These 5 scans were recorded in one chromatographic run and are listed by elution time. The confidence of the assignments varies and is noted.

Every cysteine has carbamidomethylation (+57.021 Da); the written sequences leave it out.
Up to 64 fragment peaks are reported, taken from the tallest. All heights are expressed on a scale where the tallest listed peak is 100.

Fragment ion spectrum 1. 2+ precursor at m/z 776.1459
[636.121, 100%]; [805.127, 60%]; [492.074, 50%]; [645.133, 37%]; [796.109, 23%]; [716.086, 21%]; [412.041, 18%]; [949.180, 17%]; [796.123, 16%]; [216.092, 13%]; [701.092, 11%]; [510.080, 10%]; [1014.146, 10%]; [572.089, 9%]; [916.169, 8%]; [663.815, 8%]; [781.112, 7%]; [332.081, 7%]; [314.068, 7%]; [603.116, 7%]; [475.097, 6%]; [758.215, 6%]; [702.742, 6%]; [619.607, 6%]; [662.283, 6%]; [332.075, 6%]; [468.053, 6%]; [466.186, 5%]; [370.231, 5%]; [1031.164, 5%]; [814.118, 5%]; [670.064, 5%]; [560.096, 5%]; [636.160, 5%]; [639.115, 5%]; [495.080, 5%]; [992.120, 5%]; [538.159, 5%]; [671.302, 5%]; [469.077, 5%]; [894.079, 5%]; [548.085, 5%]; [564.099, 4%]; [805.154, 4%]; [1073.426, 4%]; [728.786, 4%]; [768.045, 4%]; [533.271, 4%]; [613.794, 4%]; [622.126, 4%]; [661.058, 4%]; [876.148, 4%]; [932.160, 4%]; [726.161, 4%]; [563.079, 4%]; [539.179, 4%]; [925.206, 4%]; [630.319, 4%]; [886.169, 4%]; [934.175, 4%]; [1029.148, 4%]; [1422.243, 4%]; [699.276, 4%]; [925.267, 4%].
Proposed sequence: unknown

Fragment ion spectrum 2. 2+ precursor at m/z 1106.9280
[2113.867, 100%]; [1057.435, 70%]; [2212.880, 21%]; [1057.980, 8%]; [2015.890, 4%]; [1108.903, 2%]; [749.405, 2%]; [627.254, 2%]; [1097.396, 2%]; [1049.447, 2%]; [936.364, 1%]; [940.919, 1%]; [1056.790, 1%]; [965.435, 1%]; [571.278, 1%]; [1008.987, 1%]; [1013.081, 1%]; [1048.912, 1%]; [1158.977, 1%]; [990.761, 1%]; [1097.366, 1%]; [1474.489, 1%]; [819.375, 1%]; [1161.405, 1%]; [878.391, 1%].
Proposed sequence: no reliable match

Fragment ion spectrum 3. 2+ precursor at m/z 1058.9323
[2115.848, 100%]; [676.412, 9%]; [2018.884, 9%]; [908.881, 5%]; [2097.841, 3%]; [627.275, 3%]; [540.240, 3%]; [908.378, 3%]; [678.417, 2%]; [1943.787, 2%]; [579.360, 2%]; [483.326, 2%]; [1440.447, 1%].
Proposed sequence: unassigned

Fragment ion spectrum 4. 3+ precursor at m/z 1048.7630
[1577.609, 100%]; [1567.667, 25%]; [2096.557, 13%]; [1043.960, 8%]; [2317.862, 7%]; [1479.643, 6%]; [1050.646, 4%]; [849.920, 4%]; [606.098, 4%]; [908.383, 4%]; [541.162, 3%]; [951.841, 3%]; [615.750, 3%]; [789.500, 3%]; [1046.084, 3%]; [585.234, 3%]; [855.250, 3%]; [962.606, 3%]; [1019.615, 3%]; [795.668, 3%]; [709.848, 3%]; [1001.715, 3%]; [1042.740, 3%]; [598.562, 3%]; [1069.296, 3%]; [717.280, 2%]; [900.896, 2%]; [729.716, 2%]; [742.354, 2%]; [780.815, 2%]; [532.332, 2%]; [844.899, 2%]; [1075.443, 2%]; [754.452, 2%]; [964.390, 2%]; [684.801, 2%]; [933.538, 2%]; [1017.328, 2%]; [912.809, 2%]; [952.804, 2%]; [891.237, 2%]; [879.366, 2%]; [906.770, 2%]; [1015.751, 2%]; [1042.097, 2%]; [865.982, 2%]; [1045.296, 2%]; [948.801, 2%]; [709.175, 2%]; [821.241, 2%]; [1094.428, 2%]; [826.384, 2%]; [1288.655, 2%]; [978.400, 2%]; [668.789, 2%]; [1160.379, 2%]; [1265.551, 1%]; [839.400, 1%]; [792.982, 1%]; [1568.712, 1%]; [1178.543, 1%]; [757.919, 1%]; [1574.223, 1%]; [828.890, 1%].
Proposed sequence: no reliable match

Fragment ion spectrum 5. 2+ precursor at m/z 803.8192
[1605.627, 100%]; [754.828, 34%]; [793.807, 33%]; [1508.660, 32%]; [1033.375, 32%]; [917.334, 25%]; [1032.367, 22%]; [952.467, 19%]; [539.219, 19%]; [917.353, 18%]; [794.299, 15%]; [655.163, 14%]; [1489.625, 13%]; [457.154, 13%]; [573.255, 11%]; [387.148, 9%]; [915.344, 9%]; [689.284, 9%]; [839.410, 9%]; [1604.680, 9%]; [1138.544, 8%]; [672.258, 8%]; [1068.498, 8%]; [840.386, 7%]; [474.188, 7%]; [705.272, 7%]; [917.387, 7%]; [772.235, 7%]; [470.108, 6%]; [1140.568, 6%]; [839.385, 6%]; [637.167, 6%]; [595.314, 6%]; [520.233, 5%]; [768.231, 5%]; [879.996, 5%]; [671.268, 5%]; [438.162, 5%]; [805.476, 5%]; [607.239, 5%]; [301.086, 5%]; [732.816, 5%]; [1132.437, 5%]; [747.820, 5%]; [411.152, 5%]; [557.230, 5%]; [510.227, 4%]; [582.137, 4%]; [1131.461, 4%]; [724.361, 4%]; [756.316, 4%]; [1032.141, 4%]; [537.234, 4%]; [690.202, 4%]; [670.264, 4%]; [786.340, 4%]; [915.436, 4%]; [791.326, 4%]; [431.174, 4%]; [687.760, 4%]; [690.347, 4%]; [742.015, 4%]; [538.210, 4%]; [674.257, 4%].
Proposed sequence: unknown

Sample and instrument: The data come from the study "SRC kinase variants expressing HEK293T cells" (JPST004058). Sample source (organism): Homo sapiens. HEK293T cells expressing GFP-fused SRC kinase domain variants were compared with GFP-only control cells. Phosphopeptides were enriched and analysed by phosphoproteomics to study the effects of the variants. Proteins were subjected to digestion with trypsin.